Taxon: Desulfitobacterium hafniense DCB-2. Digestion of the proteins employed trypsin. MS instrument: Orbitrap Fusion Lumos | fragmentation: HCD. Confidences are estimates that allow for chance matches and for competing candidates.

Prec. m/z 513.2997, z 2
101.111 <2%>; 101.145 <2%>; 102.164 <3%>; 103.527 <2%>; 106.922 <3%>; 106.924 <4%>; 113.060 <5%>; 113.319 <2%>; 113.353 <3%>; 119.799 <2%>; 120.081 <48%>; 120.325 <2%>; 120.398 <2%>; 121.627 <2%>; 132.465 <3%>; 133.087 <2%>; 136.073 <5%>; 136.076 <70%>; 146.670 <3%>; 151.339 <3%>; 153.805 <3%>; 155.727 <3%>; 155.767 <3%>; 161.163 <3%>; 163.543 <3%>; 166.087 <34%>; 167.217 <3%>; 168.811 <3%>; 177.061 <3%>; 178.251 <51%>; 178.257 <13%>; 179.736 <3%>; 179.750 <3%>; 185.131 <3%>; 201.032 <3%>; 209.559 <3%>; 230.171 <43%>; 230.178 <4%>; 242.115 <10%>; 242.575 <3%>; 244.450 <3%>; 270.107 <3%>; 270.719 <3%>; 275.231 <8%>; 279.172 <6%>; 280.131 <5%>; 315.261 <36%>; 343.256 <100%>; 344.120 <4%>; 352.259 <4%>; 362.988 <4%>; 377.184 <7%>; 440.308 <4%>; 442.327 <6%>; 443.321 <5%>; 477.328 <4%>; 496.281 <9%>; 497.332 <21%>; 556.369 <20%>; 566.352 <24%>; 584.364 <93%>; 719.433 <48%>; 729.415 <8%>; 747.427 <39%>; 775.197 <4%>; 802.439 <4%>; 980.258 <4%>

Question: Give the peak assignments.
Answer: immonium F = 120.081 | immonium Y = 136.076 | y1 = 166.087 | intact tag = 230.171 | internal PGS = 242.115 | y2 = 279.172 | a1 = 315.261 | b1 = 343.256 | b2 = 440.308 | b3 = 497.332 | a4 = 556.369 | b4-H2O = 566.352 | b4 = 584.364 | a5 = 719.433 | b5-H2O = 729.415 | b5 = 747.427

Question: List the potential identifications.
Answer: [TMT6plex]-LPGSYLF
Probability correct: 95%

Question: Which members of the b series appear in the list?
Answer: b1, b2, b3, b4 and b5.

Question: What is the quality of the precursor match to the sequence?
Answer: Calc. m/z 513.2971, error +5.1 ppm.